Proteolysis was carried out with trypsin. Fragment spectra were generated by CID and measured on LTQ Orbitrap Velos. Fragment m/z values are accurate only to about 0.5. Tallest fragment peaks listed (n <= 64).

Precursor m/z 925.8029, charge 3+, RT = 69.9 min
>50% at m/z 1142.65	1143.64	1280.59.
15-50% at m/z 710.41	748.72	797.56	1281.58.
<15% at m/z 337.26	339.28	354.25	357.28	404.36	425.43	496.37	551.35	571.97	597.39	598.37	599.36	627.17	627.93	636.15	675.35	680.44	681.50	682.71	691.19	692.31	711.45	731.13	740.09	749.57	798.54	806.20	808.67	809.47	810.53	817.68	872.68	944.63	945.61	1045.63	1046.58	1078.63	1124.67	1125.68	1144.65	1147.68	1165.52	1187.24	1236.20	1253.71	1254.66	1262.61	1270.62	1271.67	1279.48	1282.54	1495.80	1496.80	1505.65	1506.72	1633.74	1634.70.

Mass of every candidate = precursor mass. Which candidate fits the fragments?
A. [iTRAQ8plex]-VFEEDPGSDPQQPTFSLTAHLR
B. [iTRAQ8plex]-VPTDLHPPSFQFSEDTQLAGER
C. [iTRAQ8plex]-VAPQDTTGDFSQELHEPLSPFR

A, peptide [iTRAQ8plex]-VFEEDPGSDPQQPTFSLTAHLR. Ion types: b and y; matched: 23 for A, 5 for B and 3 for C.

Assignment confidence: confident, 99%
Fragment assignments: 1142.65 [y10]; 1280.59 [b9]; 1143.64 [y10 13C]; 748.72 [y13^2+]; 1281.58 [b9 13C]; 797.56 [y7]; 710.41 [y6]; 404.36 [b1]; 1633.74 [b12]; 809.47 [b4]; 627.17 [y11-H2O^2+]; 1270.62 [y11]; 597.39 [y5]; 1634.70 [b12 13C]; 571.97 [y10^2+]; 944.63 [y8]; 1045.63 [y9]; 1495.80 [y13]; 680.44 [b3]; 798.54 [y7 13C]; 1271.67 [y11 13C]; 1124.67 [y10-H2O]; 1165.52 [b8]; 1505.65 [b11]; 1262.61 [b9-H2O]; 711.45 [y6 13C]; 1496.80 [y13 13C]; 496.37 [y4]; 810.53 [b4 13C]; 551.35 [b2]; 425.43 [y3]; 1253.71 [y11-NH3]; 598.37 [y5 13C]; 1147.68 [b8-H2O]; 1078.63 [b7]; 1046.58 [y9 13C]; 636.15 [y11^2+]; 681.50 [b3 13C]; 1254.66 [y11-NH3 13C]; 806.20 [y14^2+]; 1506.72 [b11 13C]